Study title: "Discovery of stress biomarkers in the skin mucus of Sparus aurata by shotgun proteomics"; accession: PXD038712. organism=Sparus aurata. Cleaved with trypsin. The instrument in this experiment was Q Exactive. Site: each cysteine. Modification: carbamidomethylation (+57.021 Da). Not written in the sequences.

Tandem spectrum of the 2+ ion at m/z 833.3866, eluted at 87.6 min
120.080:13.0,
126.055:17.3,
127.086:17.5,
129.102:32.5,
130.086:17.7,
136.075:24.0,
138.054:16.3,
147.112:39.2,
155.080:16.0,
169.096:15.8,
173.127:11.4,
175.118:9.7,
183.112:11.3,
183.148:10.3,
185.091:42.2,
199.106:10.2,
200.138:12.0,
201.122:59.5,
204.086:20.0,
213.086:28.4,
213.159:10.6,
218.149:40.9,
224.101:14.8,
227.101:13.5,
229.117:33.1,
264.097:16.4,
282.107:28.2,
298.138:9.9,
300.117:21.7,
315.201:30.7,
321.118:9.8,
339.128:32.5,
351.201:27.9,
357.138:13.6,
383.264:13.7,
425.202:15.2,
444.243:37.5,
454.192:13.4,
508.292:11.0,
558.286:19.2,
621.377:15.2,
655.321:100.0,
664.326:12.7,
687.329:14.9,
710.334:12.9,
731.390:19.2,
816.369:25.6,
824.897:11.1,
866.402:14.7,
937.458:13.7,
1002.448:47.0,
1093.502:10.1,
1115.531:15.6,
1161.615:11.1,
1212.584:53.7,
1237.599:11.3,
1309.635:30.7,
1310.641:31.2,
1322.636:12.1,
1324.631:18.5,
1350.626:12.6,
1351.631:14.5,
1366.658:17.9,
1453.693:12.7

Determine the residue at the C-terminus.
K, that is, lysine.

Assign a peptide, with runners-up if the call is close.
DPSGPPLWEENPEAK
How sure: 0.90
Could also be: none in contention

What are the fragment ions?
internal-GP-CO 127.086, y1-H2O+ 129.102, y1-NH3+ 130.086, y1+ 147.112, internal-GP 155.080, a2+ 185.091, internal-PE-CO 199.106, y2-H2O+ 200.138, y2-NH3+ 201.122, b2+ 213.086, y2+ 218.149, internal-PE 227.101, b3-H2O+ 282.107, internal-PEA 298.138, b3+ 300.117, b4-H2O+ 339.128, b4+ 357.138, y4+ 444.243, b5+ 454.192, y5+ 558.286, y11++ 655.321, b7+ 664.326, y6+ 687.329, y7+ 816.369, y8+ 1002.448, y9+ 1115.531, y10+ 1212.584, y11+ 1309.635, y11+ iso1 1310.641, y12+ 1366.658, y13+ 1453.693

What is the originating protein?
Protein disulfide-isomerase A5 (PDIA5, A0A671XHK1), residues 170 to 184.